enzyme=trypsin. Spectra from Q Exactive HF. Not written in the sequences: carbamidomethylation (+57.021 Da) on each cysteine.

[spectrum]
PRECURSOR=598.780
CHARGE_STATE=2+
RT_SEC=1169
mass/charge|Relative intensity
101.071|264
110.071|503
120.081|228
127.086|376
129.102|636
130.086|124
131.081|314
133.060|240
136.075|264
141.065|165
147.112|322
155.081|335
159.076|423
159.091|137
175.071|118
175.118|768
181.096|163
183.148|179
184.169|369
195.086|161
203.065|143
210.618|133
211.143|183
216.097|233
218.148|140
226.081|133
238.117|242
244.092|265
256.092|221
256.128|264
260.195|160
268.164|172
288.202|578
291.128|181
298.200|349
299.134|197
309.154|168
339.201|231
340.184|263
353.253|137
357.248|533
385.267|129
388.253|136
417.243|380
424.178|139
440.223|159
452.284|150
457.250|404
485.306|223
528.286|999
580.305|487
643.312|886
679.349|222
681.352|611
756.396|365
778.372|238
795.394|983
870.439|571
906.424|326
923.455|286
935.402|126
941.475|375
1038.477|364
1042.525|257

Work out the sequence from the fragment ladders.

The precursor ion (m/z 598.780, charge 2+) has a neutral mass of 1195.545 Da.

Reading the y ions from the C-terminus, with water plus a proton (19.018) as the start:
y1 175.118: +156.100 = R
y2 288.202: +113.084 = L/I
y3 417.243: +129.041 = E
y4 580.305: +163.062 = Y
y5 681.352: +101.047 = T
y6 795.394: +114.042 = N
y7 923.455: +128.061 = Q
y8 1038.477: +115.022 = D
What remains between the final y ion and the whole peptide (MH+)? 158.08 = maybe A + S, or G + T; order not shown

Together the steps give [158.08 Da]DQNTYELR, with each open stretch written as its mass. L stands for leucine or isoleucine, which have the same mass.

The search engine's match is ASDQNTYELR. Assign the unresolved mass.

AS weighs 158.069, for the gap of 158.08.
Total: 1195.547 Da calculated, 1195.545 Da from the precursor.

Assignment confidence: 99%
Interpreted peaks: 101.071 (Q immonium); 131.081 (a2); 136.075 (Y immonium); 141.065 (b2-H2O); 159.076 (b2); 175.118 (y1); 256.092 (b3-H2O); 288.202 (y2); 417.243 (y3); 580.305 (y4); 681.352 (y5); 778.372 (y6-NH3); 795.394 (y6); 906.424 (y7-NH3); 923.455 (y7); 1038.477 (y8)